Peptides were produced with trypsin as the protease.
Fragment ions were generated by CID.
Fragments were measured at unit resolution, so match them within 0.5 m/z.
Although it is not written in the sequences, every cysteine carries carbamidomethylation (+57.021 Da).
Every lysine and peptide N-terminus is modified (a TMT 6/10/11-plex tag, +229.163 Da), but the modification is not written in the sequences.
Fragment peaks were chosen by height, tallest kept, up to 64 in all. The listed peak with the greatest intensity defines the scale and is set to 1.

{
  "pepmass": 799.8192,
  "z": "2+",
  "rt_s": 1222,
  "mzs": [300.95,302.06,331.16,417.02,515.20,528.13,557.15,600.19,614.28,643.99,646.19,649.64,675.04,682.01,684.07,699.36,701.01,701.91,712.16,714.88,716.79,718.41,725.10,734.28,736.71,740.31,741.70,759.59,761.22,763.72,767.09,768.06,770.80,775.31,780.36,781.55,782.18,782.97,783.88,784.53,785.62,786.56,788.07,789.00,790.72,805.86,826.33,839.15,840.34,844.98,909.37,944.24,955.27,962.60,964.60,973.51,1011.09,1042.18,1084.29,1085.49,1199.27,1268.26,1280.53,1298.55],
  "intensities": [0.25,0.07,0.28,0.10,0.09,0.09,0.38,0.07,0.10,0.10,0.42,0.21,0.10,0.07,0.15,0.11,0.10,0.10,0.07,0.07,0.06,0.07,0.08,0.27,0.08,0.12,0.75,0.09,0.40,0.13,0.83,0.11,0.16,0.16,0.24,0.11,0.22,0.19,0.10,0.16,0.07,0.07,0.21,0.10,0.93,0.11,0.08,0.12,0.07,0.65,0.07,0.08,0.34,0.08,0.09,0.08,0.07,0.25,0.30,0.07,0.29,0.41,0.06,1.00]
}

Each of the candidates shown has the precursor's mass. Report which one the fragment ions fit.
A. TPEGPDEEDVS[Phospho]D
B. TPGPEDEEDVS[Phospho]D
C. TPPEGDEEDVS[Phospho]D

Choose A, TPEGPDEEDVS[Phospho]D.

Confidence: 99%
Peaks accounted for:
300.95	y2
331.16	b1
417.02	y4-H3PO4
515.20	y4
557.15	b3
614.28	b4
643.99	y5
675.04	y6-H3PO4
790.72	precursor-H2O 2+
826.33	b6
944.24	y9-H3PO4
955.27	b7
1042.18	y9
1084.29	b8
1085.49	b8 M+1
1199.27	b9
1268.26	y11
1280.53	b10-H2O
1298.55	b10